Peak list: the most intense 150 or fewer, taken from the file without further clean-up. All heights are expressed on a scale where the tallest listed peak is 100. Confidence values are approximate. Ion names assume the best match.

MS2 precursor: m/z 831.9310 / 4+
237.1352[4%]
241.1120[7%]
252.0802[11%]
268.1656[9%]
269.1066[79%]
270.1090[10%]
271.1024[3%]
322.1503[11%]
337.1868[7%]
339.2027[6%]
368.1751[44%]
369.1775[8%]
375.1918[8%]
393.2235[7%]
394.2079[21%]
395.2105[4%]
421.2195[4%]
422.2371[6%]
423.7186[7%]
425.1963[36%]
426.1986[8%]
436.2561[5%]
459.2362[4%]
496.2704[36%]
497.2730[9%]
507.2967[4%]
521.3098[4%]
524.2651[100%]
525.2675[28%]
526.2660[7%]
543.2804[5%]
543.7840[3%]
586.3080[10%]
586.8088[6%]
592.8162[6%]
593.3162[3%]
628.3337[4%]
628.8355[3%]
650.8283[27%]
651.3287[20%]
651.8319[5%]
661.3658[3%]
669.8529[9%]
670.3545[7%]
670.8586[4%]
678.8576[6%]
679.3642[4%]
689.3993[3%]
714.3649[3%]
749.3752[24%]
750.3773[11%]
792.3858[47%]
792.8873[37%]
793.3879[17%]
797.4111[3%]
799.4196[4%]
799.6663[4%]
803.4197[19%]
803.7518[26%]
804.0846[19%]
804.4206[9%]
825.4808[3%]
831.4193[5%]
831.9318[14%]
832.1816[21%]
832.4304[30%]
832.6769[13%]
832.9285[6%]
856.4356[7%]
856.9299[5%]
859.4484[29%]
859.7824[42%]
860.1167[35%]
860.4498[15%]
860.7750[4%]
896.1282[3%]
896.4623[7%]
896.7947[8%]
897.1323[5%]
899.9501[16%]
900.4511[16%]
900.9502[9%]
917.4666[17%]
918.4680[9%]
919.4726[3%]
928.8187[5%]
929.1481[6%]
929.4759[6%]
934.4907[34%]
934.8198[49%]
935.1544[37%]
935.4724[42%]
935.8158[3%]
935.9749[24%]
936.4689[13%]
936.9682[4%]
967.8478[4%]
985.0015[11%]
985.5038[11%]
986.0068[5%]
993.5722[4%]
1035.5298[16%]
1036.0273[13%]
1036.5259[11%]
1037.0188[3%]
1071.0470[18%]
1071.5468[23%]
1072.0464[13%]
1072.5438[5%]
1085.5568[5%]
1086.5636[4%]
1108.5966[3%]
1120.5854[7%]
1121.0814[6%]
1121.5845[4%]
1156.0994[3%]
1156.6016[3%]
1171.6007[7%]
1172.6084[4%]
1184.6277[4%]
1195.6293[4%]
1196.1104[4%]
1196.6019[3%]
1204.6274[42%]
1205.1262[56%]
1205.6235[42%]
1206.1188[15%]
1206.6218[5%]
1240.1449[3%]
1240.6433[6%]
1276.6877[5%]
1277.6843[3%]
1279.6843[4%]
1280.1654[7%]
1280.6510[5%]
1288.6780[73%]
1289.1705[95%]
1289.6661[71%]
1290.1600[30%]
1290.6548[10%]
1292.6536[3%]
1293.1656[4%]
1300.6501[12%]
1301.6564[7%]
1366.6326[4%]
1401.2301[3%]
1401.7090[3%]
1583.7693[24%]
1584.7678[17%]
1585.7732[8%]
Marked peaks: y12 1171.6007, y12²⁺ 586.3080, y13 +E 1300.6501, y13²⁺ 650.8283, y16 +PAD 1583.7693, y16²⁺ 792.3858, y17²⁺ +K 856.4356, y18²⁺ +S 899.9501, y19²⁺ +A 935.4724, y20²⁺ +V 985.0015, y21²⁺ +T 1035.5298, y22²⁺ +A 1071.0470, y22³⁺ 714.3649, y23²⁺ +V 1120.5854, y24²⁺ +A 1156.0994, y25²⁺ +P 1204.6274, y25³⁺ 803.4197, y26²⁺ +A 1240.1449, y27²⁺ +P 1288.6780, y27³⁺ 859.4484, y29²⁺ +PQ 1401.2301, y29³⁺ 934.4907, b2 +MH 269.1066, b3 +V 368.1751, b4 +G 425.1963, b5 +V 524.2651, b7 +PQ 749.3752, b7²⁺ 375.1918, b8²⁺ +P 423.7186, b9 +A 917.4666, b9²⁺ 459.2362, b11 +PA 1085.5568, b11²⁺ 543.2804, b12 +V 1184.6277, b12²⁺ 592.8162, b13²⁺ +A 628.3337, b14²⁺ +T 678.8576, y25-H2O²⁺ 1195.6293, y25-NH3²⁺ 1196.1104, y27-NH3²⁺ 1280.1654, b14-H2O²⁺ 669.8529, a2 241.1120, a5 496.2704, precursor⁴⁺ 831.9318, internal HV 237.1352, internal PAV 268.1656, internal PAPA 337.1868, internal APAV 339.2027, internal HVGV 393.2235, internal PQPA 394.2079, internal VPQP 422.2371, internal PAPAV 436.2561, internal PAPAVA 507.2967, b2 M+1 270.1090, b3 M+1 369.1775, internal PQPA M+1 395.2105, b4 M+1 426.1986, a5 M+1 497.2730, b5 M+1 525.2675, b5 M+2 526.2660, b11²⁺ M+1 543.7840, y12²⁺ M+1 586.8088, b12²⁺ M+1 593.3162, b13²⁺ M+1 628.8355, y13²⁺ M+1 651.3287, y13²⁺ M+2 651.8319, b14-H2O²⁺ M+1 670.3545, b14-H2O²⁺ M+2 670.8586, b14²⁺ M+1 679.3642, b7 M+1 750.3773, y16²⁺ M+1 792.8873, y16²⁺ M+2 793.3879, y25³⁺ M+1 803.7518, y25³⁺ M+2 804.0846, y25³⁺ M+3 804.4206, precursor⁴⁺ M+1 832.1816, precursor⁴⁺ M+2 832.4304, precursor⁴⁺ M+3 832.6769, y17²⁺ M+1 856.9299, y27³⁺ M+1 859.7824, y27³⁺ M+2 860.1167, y27³⁺ M+3 860.4498, y18²⁺ M+1 900.4511, y18²⁺ M+2 900.9502, b9 M+1 918.4680, b9 M+2 919.4726, y29³⁺ M+1 934.8198, y29³⁺ M+2 935.1544, y19²⁺ M+1 935.9749, y19²⁺ M+2 936.4689, y19²⁺ M+3 936.9682, y20²⁺ M+1 985.5038, y20²⁺ M+2 986.0068, y21²⁺ M+1 1036.0273, y21²⁺ M+2 1036.5259, y21²⁺ M+3 1037.0188, y22²⁺ M+1 1071.5468, y22²⁺ M+2 1072.0464, y22²⁺ M+3 1072.5438, b11 M+1 1086.5636, y23²⁺ M+1 1121.0814, y23²⁺ M+2 1121.5845, y24²⁺ M+1 1156.6016, y12 M+1 1172.6084, y25-NH3²⁺ M+1 1196.6019, y25²⁺ M+1 1205.1262, y25²⁺ M+2 1205.6235, y25²⁺ M+3 1206.1188, y26²⁺ M+1 1240.6433, y27²⁺ M+1 1289.1705, y27²⁺ M+2 1289.6661, y27²⁺ M+3 1290.1600, y13 M+1 1301.6564, y16 M+1 1584.7678, y16 M+2 1585.7732
Match: MHVGVPQPAPAVATVASKPADEPSRPAATGSEAK
Chance of being right: 0.99
Modifications: none; Calculated monoisotopic mass: 3323.6932 Da; Bonds covered: 18 of 33; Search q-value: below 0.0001; Protein: Probable cation:acetate symporter ActP (MXAN_5858, Q1D028); Species: Myxococcus xanthus; Precursor neutral mass: 3323.695 Da

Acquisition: Species: Myxococcus xanthus DK 1622. The sample: strain: DK1622 derivative. For digestion, trypsin was used. Mass spectrometer: Q Exactive.